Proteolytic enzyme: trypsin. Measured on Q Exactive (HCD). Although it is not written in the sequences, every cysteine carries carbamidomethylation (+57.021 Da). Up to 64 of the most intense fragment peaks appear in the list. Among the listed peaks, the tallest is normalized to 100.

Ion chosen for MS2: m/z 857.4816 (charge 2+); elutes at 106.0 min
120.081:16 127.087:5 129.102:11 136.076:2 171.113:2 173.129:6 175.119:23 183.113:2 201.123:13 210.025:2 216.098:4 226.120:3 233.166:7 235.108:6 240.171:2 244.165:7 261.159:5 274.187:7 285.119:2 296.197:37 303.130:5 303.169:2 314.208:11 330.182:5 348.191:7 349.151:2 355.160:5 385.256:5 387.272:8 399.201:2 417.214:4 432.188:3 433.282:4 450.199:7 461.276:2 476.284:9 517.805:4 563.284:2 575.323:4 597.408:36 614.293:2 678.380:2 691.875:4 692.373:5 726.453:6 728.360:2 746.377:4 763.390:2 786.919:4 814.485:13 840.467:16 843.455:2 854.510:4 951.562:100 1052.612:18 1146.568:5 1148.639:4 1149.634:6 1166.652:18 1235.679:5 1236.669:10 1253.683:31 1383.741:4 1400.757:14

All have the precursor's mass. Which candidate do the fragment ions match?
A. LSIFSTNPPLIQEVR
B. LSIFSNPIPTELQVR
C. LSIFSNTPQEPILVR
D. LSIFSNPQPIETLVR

C: LSIFSNTPQEPILVR. For the b and y ions, the match counts are 12 for A, 9 for B, 16 for C and 10 for D.

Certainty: confident, 99%
Explained peaks: imm. F at 120.081, a2 at 173.129, y1 at 175.119, b2-18 at 183.113, b2 at 201.123, NT internal at 216.098, PQ internal at 226.120, IF-28 internal at 233.166, FS internal at 235.108, IF internal at 261.159, y2 at 274.187, SNT-18 internal at 285.119, b3-18 at 296.197, SNT internal at 303.130, b3 at 314.208, SIF-18 internal at 330.182, SIF internal at 348.191, FSN internal at 349.151, PQE internal at 355.160, y3 at 387.272, a4 at 433.282, FSNT internal at 450.199, b4 at 461.276, y8(2+) at 476.284, y9-18(2+) at 517.805, y10-17(2+) at 575.323, y5 at 597.408, PQEPIL internal at 678.380, y12-18(2+) at 691.875, y12-17(2+) at 692.373, y6 at 726.453, b7-17 at 746.377, b7 at 763.390, y7 at 854.510, y8 at 951.562, y9 at 1052.612, y10-18 at 1148.639, y10-17 at 1149.634, y10 at 1166.652, y11-18 at 1235.679, y11-17 at 1236.669, y11 at 1253.683, y12-17 at 1383.741, y12 at 1400.757